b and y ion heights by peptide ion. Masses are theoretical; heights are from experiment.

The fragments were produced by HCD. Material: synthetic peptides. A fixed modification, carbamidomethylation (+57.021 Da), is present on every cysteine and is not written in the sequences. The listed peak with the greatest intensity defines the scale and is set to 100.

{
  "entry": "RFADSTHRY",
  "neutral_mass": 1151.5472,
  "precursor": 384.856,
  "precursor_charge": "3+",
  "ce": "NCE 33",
  "peakList": [[182.08,3,"y1"],[238.12,37,"y3++"],[288.65,11,"y4++"],[304.18,30,"b2"],[332.16,6,"y5++"],[338.18,27,"y2"],[375.21,45,"b3"],[425.20,1,"y7++"],[475.24,85,"y3"],[490.24,100,"b4"],[576.29,26,"y4"],[577.27,24,"b5"],[663.32,12,"y5"],[678.32,4,"b6"],[778.35,5,"y6"],[849.38,2,"y7"]]
}

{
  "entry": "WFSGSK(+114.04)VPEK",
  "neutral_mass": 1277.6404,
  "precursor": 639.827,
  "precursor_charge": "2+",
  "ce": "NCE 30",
  "peakList": [[147.11,8,"y1"],[276.16,3,"y2"],[334.15,18,"b2"],[373.21,57,"y3"],[421.19,5,"b3"],[472.28,10,"y4"],[473.25,3,"y8++"],[546.79,3,"y9++"],[714.41,5,"y5"],[801.45,6,"y6"],[807.38,2,"b6"],[858.47,20,"y7"],[906.45,7,"b7"],[945.50,100,"y8"],[1092.57,24,"y9"],[1132.54,1,"b9"]]
}

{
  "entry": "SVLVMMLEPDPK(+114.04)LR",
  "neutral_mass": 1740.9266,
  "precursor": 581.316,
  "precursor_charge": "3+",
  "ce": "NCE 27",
  "peakList": [[175.12,3,"y1"],[187.11,34,"b2"],[288.20,5,"y2"],[300.19,20,"b3"],[314.20,19,"y4++"],[399.26,7,"b4"],[420.24,43,"y6++"],[484.76,2,"y7++"],[530.30,4,"b5"],[541.30,4,"y8++"],[606.82,6,"y9++"],[627.39,42,"y4"],[661.34,5,"b6"],[672.34,19,"y10++"],[721.88,7,"y11++"],[742.42,6,"y5"],[774.43,2,"b7"],[778.42,13,"y12++"],[839.47,100,"y6"],[968.52,26,"y7"],[1081.60,16,"y8"],[1212.64,6,"y9"],[1343.68,3,"y10"]]
}

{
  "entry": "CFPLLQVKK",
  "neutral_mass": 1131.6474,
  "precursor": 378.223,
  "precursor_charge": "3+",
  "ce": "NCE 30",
  "peakList": [[147.11,68,"y1"],[275.21,48,"y2"],[308.11,57,"b2"],[308.21,7,"y5++"],[364.76,8,"y6++"],[374.28,37,"y3"],[405.16,46,"b3"],[413.28,90,"y7++"],[502.33,36,"y4"],[518.24,26,"b4"],[615.42,100,"y5"],[728.50,65,"y6"]]
}

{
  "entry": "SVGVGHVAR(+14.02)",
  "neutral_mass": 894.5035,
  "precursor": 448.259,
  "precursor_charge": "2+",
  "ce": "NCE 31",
  "peakList": [[187.11,26,"b2"],[189.13,13,"y1"],[244.13,31,"b3"],[248.65,12,"y4++"],[260.17,8,"y2"],[277.16,30,"y5++"],[326.70,15,"y6++"],[343.20,2,"b4"],[355.21,51,"y7++"],[359.24,16,"y3"],[404.74,11,"y8++"],[496.30,16,"y4"],[537.28,2,"b6"],[553.32,77,"y5"],[636.35,2,"b7"],[652.39,15,"y6"],[709.41,100,"y7"]]
}

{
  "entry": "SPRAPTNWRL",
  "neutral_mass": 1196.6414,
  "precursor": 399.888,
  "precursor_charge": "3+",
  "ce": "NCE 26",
  "peakList": [[132.10,10,"y1"],[185.09,3,"b2"],[206.62,11,"b4++"],[255.15,18,"b5++"],[288.20,13,"y2"],[294.67,4,"y4++"],[305.67,8,"b6++"],[341.19,7,"b3"],[362.69,3,"b7++"],[393.72,3,"y6++"],[412.23,72,"b4"],[474.28,70,"y3"],[507.29,20,"y8++"],[533.78,5,"b9++"],[555.81,50,"y9++"],[588.33,100,"y4"],[610.33,16,"b6"],[689.37,23,"y5"],[724.37,5,"b7"],[786.43,2,"y6"]]
}

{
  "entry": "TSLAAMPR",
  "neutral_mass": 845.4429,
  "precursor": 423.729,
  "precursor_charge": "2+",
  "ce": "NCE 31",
  "peakList": [[175.12,4,"y1"],[189.09,21,"b2"],[272.17,11,"y2"],[302.17,4,"b3"],[329.69,1,"y6++"],[373.21,1,"b4"],[403.21,12,"y3"],[474.25,57,"y4"],[545.29,100,"y5"],[658.37,48,"y6"],[745.40,10,"y7"]]
}

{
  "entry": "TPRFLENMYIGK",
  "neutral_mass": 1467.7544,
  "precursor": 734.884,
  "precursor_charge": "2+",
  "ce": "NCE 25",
  "peakList": [[147.11,18,"y1"],[204.13,100,"y2"],[317.22,49,"y3"],[355.21,4,"b3"],[429.73,7,"b7++"],[480.28,14,"y4"],[495.25,21,"b8++"],[576.78,21,"b9++"],[611.32,5,"y5"],[615.36,4,"b5"],[633.32,7,"b10++"],[635.83,6,"y10++"],[661.83,2,"b11++"],[684.36,7,"y11++"],[725.37,17,"y6"],[744.40,15,"b6"],[854.41,3,"y7"],[858.45,12,"b7"],[989.49,41,"b8"],[1114.56,2,"y9"],[1152.55,54,"b9"],[1265.63,58,"b10"],[1322.66,18,"b11"]]
}